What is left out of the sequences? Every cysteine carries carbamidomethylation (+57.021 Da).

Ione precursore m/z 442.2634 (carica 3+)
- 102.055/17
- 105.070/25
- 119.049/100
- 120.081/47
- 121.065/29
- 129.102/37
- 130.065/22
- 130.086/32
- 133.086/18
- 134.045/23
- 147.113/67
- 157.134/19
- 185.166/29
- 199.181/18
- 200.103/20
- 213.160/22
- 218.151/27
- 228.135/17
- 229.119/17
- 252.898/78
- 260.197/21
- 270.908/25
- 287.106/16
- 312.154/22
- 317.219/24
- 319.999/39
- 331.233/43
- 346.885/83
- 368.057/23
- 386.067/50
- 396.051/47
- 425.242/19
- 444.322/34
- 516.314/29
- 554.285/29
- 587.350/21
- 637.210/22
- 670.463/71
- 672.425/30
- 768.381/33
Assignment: LPVDEVDLLALK (98%)
PTMs: none | Molecular formula: C61H105N13O19 | Monoisotopic mass: 1323.7650 Da | Mass error: +2.6 ppm | Explained intensity: 29% | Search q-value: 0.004 | Protein's organism: Burkholderia thailandensis | Residues the ladder does not order: L1-D4
Labelled peaks:
imm(E) 102.06
y1-H2O 129.10
y1-NH3 130.09
y1 147.11
y2 260.20
int PVD 312.15
y3 331.23
b4 425.24
y4 444.32
b5 554.29
y6 672.43
b7 768.38

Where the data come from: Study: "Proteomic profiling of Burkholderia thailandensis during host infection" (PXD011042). Organisms in this study: Homo sapiens and Burkholderia thailandensis. Sample conditions: extract: total lysate (input); fraction: gel band 10. Proteins were subjected to digestion with trypsin. The spectra were recorded on Q Exactive.